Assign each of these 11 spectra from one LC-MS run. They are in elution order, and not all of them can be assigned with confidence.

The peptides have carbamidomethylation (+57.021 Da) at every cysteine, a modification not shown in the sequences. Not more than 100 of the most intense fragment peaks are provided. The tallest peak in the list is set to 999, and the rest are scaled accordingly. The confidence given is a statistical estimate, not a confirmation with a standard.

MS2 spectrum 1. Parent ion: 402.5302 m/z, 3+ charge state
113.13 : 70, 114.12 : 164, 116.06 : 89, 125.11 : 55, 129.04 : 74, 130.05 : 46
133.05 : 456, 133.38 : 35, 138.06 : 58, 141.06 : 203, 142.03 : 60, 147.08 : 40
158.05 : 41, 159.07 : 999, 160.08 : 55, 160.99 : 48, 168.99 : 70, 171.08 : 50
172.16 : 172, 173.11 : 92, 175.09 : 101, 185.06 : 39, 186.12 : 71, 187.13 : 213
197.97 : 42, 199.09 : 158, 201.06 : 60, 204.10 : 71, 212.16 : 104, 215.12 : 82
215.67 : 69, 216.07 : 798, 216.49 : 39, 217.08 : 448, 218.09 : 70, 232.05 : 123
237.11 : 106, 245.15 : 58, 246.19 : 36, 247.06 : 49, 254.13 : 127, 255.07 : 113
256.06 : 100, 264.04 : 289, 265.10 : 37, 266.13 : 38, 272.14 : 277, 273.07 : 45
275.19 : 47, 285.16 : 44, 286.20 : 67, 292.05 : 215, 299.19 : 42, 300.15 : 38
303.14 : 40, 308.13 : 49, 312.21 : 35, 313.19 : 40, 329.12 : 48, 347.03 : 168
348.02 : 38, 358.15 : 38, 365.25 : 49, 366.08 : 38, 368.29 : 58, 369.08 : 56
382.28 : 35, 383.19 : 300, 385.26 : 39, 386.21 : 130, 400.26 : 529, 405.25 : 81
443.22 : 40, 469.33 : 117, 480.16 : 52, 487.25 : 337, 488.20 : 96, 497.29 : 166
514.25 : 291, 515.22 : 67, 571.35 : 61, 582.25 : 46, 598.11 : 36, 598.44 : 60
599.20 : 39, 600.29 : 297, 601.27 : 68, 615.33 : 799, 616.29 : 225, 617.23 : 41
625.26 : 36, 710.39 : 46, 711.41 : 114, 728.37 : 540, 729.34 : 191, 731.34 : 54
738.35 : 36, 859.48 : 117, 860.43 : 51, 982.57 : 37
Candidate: no confident match

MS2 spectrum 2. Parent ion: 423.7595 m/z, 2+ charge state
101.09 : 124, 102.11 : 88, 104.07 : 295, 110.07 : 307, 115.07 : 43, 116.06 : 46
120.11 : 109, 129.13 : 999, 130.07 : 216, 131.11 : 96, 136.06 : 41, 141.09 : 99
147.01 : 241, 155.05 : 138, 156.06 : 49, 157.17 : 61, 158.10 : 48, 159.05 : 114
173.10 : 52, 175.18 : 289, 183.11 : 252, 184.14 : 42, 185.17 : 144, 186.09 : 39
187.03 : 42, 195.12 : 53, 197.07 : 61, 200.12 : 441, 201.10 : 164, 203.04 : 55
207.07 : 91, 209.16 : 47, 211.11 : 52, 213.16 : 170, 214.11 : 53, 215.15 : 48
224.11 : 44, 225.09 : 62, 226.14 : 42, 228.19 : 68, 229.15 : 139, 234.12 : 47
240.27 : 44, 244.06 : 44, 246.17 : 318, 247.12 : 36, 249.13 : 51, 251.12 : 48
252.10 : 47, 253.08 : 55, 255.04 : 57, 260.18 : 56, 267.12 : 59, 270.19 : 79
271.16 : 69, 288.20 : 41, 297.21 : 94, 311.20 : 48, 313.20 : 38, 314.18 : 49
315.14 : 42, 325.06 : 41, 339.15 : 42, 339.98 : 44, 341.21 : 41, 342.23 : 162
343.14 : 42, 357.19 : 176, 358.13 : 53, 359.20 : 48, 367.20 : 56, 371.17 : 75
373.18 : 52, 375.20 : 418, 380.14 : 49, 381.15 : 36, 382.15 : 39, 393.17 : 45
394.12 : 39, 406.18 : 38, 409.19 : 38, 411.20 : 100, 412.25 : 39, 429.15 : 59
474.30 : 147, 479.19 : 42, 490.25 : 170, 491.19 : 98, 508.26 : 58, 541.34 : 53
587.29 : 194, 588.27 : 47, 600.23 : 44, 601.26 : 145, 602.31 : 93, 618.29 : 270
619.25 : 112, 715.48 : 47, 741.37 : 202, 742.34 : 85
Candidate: MKIVEVK [95%]
Mods: none | Bonds covered: 6 of 6 | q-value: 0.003
Annotation:
* 147.01 = y1
* 246.17 = y2
* 375.20 = y3
* 474.30 = y4
* 587.29 = y5
* 715.48 = y6
* 260.18 = b2
* 373.18 = b3
* 601.26 = b5
* 129.13 = y1-18
* 229.15 = y2-17
* 357.19 = y3-18
* 588.27 = y5 13C

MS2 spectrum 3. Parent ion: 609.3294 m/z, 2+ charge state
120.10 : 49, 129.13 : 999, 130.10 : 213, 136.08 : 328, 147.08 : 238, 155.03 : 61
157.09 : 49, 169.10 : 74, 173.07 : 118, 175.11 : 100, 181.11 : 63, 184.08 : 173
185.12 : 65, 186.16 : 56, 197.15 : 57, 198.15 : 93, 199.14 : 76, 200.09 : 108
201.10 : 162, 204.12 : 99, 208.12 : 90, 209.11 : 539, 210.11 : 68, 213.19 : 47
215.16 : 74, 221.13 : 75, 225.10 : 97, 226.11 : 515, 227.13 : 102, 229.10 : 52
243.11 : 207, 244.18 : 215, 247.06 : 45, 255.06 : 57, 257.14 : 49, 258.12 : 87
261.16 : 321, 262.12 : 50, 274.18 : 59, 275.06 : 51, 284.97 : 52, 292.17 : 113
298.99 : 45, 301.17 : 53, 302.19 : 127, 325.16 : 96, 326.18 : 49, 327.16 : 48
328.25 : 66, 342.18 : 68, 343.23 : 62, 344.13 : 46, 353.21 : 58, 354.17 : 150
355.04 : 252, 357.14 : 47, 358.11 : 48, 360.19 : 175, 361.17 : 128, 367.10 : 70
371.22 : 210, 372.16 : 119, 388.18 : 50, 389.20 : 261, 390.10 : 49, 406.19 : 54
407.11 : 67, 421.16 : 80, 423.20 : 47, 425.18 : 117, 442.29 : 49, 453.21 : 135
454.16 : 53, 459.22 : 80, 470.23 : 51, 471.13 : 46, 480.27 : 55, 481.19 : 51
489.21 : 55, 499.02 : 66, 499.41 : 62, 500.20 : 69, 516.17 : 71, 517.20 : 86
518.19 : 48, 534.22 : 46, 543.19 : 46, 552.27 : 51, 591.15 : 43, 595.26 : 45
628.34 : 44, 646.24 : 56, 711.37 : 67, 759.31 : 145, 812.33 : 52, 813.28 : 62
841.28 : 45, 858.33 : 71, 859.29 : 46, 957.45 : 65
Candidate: not identified

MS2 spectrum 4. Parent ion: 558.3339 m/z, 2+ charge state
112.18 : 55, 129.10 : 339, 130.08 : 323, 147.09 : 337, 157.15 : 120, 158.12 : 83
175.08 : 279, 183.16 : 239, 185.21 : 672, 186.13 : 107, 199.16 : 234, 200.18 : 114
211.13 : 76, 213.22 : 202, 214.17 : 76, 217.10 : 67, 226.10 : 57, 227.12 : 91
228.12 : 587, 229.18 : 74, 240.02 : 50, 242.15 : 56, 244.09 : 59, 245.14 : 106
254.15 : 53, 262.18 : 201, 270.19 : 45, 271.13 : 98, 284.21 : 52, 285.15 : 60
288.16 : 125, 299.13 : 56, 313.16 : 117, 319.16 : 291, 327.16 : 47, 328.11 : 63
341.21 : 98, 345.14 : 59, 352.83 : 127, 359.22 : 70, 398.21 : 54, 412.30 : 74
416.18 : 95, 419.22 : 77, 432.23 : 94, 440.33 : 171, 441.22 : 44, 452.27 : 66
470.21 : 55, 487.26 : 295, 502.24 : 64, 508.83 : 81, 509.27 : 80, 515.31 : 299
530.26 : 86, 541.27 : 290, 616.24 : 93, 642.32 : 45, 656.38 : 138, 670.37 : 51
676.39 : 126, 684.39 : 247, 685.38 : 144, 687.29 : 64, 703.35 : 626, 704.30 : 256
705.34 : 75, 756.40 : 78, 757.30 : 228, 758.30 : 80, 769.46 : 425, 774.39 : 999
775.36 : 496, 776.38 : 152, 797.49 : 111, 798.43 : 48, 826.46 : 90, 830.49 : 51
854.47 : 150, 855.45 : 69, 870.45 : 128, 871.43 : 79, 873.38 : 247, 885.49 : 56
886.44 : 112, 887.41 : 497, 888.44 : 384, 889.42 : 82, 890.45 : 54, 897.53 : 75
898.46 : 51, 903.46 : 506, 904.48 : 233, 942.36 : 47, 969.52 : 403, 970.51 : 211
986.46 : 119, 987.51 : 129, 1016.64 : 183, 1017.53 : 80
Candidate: VIARPFIGDK [95%]
Mods: none | Bonds covered: 8 of 9 | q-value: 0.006
Annotation:
* 147.09 = y1
* 262.18 = y2
* 319.16 = y3
* 432.23 = y4
* 676.39 = y6
* 903.46 = y8
* 452.27 = y8^2+
* 1016.64 = y9
* 508.83 = y9^2+
* 213.22 = b2
* 284.21 = b3
* 440.33 = b4
* 684.39 = b6
* 797.49 = b7
* 854.47 = b8
* 969.52 = b9
* 129.10 = y1-18
* 244.09 = y2-18
* 245.14 = y2-17
* 885.49 = y8-18
* 886.44 = y8-17
* 185.21 = a2
* 412.30 = a4
* 656.38 = a6
* 826.46 = a8
* 441.22 = b4 13C
* 685.38 = b6 13C
* 798.43 = b7 13C
* 855.45 = b8 13C
* 904.48 = y8 13C
* 970.51 = b9 13C
* 1017.53 = y9 13C

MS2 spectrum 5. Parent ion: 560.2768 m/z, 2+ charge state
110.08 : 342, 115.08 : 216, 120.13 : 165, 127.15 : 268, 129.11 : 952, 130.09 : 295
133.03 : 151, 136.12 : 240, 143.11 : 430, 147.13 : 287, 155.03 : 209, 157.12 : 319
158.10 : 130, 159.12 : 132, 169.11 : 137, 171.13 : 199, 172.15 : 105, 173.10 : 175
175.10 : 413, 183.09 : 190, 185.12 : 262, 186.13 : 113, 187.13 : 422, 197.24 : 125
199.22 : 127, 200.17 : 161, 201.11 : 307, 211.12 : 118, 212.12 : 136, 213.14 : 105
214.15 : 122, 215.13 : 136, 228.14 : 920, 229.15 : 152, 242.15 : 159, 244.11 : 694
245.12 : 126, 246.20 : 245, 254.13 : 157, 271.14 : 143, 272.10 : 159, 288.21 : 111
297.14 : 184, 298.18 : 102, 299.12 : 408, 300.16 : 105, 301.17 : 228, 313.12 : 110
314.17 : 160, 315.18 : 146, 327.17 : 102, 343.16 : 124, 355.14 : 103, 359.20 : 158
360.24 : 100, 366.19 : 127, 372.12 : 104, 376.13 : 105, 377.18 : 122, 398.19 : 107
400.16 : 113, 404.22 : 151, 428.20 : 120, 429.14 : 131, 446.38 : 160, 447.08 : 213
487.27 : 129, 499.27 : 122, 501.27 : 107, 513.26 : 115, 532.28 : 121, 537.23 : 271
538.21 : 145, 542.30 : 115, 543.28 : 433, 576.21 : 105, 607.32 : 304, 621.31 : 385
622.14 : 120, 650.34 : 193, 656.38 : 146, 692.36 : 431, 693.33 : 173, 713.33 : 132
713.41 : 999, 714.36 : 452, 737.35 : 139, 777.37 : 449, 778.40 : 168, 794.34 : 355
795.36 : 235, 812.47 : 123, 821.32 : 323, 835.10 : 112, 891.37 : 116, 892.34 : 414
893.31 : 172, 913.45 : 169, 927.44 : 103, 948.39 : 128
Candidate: GAVDEAMASLR [95%]
Mods: none | Bonds covered: 7 of 10 | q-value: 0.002
Annotation:
* 175.10 = y1
* 288.21 = y2
* 446.38 = y4
* 777.37 = y7
* 892.34 = y8
* 129.11 = b2
* 228.14 = b3
* 343.16 = b4
* 543.28 = b6
* 157.12 = y1-18
* 271.14 = y2-17
* 927.44 = b10-18
* 200.17 = a3
* 778.40 = y7 13C
* 893.31 = y8 13C

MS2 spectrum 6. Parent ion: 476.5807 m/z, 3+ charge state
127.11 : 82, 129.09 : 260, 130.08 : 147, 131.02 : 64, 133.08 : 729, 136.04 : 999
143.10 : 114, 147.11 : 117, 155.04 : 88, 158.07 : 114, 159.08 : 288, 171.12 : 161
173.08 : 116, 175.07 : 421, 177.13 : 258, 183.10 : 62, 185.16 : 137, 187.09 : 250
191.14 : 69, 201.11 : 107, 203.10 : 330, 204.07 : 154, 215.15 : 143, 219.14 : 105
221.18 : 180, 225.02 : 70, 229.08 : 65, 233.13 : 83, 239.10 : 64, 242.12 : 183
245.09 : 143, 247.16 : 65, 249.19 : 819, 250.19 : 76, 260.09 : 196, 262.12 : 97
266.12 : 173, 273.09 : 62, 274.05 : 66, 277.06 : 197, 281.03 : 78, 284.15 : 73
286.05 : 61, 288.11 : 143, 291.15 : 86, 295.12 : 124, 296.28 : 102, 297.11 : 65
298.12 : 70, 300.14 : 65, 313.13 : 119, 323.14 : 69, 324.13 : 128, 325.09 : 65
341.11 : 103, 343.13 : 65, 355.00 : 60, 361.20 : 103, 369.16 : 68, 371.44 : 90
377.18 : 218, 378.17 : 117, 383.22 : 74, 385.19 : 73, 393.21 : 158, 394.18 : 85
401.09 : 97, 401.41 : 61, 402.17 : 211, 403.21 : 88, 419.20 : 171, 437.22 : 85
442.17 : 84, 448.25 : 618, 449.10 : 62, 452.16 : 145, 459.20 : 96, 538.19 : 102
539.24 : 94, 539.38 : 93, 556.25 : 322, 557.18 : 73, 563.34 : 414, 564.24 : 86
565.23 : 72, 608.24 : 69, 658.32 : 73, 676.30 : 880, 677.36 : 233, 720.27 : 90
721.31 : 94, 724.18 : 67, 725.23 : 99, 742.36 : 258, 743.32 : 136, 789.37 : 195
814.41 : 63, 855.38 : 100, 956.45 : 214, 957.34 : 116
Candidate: LGDSVTIWHQSGK [99%]
Mods: none | Bonds covered: 8 of 12 | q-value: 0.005
Annotation:
* 147.11 = y1
* 291.15 = y3
* 419.20 = y4
* 556.25 = y5
* 742.36 = y6
* 855.38 = y7
* 956.45 = y8
* 171.12 = b2
* 129.09 = y1-18
* 273.09 = y3-18
* 402.17 = y4-17
* 143.10 = a2
* 187.09 = y2-17 or b4^2+
* 159.08 = W immonium
* 557.18 = y5 13C
* 743.32 = y6 13C
* 957.34 = y8 13C

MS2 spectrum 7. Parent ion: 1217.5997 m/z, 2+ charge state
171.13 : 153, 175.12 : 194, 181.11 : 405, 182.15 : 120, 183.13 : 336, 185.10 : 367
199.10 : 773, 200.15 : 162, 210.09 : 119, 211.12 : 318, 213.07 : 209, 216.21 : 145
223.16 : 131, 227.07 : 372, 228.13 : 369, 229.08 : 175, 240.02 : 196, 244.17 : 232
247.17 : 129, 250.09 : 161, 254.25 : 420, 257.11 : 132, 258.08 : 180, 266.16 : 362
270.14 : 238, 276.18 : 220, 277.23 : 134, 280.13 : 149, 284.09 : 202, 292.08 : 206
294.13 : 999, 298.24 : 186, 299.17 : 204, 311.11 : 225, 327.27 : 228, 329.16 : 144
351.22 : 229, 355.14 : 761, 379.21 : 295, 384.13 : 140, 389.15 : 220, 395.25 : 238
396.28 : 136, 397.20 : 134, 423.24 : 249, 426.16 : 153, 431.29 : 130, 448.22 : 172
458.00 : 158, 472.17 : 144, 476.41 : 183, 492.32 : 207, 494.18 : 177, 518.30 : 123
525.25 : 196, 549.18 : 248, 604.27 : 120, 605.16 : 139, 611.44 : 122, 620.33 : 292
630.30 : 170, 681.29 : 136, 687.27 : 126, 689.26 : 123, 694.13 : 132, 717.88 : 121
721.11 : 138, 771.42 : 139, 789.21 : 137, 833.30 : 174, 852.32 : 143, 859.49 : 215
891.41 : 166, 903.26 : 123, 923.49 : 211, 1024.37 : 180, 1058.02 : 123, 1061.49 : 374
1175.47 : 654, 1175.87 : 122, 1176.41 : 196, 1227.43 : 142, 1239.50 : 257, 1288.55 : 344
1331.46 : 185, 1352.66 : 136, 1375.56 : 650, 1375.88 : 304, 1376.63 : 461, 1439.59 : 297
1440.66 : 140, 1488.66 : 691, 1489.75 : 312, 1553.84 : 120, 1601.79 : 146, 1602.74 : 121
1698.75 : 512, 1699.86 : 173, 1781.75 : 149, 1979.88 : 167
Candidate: no confident match

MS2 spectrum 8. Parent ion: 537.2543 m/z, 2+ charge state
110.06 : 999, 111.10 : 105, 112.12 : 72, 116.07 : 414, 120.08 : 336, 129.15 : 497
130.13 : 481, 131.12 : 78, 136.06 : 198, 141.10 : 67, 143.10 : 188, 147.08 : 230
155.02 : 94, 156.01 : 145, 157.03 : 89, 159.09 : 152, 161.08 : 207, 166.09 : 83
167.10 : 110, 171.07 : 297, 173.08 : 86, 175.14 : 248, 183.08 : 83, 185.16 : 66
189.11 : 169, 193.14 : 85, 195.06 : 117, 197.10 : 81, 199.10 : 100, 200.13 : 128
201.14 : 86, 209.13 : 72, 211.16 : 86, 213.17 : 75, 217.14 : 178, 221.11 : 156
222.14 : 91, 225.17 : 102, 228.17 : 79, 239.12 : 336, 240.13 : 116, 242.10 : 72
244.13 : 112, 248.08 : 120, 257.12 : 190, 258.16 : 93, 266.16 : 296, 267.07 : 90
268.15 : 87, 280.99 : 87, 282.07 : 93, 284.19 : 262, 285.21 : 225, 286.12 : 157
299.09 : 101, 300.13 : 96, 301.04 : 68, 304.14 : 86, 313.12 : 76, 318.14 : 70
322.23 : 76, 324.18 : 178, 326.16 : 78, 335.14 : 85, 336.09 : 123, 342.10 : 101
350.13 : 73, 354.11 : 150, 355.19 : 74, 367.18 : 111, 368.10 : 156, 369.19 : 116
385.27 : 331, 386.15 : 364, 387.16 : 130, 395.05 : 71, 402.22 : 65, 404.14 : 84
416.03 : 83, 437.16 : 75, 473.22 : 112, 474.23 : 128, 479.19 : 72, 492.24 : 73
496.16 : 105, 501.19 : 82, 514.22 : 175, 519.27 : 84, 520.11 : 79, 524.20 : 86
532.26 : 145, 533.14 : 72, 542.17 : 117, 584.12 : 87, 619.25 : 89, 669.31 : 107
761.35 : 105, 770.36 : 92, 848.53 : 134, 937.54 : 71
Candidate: unknown

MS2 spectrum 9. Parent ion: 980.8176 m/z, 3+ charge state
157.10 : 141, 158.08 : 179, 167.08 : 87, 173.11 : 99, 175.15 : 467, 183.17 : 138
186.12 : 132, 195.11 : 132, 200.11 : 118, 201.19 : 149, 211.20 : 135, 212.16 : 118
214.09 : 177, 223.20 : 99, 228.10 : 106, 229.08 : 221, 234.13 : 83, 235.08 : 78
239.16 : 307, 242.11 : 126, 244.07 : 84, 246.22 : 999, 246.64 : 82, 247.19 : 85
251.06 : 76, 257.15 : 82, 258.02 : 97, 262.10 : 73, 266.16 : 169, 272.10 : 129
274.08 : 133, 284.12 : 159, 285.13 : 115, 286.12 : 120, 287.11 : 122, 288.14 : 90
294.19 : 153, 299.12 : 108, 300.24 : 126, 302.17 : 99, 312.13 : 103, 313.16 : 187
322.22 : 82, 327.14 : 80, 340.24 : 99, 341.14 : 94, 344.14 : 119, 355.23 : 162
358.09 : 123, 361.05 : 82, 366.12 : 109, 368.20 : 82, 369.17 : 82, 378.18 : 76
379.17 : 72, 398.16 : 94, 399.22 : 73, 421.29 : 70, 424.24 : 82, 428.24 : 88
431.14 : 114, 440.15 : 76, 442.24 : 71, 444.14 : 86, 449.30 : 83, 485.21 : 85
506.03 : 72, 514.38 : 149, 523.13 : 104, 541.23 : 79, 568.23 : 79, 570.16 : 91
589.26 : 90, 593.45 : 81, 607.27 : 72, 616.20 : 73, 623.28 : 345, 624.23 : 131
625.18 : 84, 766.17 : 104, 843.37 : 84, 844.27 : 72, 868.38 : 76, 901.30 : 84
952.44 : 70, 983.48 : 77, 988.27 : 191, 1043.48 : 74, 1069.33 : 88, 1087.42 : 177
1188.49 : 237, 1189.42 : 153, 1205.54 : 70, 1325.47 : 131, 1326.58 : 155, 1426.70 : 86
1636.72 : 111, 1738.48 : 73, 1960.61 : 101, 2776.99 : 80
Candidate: IKGVEATANFDTGPLTHTVSYDYVDAR [99%]
Mods: none | Bonds covered: 14 of 26 | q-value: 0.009
Annotation:
* 175.15 = y1
* 246.22 = y2
* 361.05 = y3
* 623.28 = y5
* 312.13 = y5^2+
* 901.30 = y7
* 988.27 = y8
* 1087.42 = y9
* 1188.49 = y10
* 1325.47 = y11
* 1426.70 = y12
* 1636.72 = y14
* 242.11 = b2
* 299.12 = b3
* 398.16 = b4
* 157.10 = y1-18
* 158.08 = y1-17
* 228.10 = y2-18
* 229.08 = y2-17
* 344.14 = y3-17
* 442.24 = y4-18
* 214.09 = a2
* 624.23 = y5 13C
* 1189.42 = y10 13C

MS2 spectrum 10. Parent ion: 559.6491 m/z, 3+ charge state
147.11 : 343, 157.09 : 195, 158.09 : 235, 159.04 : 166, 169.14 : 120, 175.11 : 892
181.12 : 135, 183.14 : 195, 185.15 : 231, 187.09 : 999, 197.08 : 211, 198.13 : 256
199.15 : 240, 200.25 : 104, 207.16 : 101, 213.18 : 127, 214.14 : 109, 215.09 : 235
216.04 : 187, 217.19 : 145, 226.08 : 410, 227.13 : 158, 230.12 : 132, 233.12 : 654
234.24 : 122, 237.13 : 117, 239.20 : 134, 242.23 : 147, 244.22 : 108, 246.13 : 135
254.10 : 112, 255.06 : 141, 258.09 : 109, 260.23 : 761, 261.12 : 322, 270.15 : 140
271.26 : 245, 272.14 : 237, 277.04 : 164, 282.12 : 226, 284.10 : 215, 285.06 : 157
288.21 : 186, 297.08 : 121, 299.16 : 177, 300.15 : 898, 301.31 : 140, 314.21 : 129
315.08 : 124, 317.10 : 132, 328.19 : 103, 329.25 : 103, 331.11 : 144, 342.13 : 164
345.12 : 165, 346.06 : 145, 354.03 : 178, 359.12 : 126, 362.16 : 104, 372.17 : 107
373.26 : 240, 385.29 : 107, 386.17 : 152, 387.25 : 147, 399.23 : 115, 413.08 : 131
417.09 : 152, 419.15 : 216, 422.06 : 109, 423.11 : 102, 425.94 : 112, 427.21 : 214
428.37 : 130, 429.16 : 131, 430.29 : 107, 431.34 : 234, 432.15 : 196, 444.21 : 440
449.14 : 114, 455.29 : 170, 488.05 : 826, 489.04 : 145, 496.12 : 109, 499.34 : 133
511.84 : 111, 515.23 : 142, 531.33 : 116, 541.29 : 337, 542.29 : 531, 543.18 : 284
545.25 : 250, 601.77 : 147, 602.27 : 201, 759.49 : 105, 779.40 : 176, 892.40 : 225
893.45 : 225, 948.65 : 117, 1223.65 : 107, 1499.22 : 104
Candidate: TGLM(+15.99)MLVGSINRVIR as its M+1 isotope [50%]
Annotation:
* 175.11 = y1
* 288.21 = y2
* 429.16 = y7^2+
* 759.49 = y13^2+
* 419.15 = b4
* 157.09 = y1-18
* 158.09 = y1-17
* 270.15 = y2-18
* 254.10 = b3-18
* 244.22 = a3

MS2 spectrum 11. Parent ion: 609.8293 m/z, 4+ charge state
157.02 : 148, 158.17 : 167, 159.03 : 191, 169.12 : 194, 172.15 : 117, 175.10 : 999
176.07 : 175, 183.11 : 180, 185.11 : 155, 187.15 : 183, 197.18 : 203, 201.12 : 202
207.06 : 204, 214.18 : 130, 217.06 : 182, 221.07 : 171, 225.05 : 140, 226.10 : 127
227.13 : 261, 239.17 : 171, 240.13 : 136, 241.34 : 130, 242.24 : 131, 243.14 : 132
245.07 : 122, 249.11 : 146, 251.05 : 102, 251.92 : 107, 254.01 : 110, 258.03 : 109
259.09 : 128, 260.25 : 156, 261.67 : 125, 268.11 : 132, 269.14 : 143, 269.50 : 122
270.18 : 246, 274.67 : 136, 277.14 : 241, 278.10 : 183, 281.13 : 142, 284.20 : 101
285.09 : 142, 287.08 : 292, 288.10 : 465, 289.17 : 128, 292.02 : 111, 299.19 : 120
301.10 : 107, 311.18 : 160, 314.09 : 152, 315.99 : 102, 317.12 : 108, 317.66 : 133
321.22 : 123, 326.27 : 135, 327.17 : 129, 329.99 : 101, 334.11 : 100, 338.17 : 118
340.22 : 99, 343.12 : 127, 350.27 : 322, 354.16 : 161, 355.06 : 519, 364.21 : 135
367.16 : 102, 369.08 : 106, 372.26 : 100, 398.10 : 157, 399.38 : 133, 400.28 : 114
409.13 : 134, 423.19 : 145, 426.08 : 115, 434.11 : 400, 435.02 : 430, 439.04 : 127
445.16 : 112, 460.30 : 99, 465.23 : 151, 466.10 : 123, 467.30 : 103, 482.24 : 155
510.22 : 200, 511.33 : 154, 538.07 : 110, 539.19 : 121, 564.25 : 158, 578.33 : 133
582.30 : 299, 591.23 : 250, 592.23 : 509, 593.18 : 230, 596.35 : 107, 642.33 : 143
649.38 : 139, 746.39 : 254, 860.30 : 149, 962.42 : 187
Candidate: none found

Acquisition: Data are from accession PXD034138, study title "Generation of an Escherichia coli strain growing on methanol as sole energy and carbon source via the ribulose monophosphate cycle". Species of origin: Escherichia coli. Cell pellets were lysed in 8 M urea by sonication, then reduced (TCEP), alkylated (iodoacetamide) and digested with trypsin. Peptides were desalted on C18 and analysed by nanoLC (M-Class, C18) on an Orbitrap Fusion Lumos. Sample conditions: material: cells. Digest: trypsin. Spectra from Orbitrap Fusion Lumos. Fragments were measured at unit resolution, so match them within 0.5 m/z.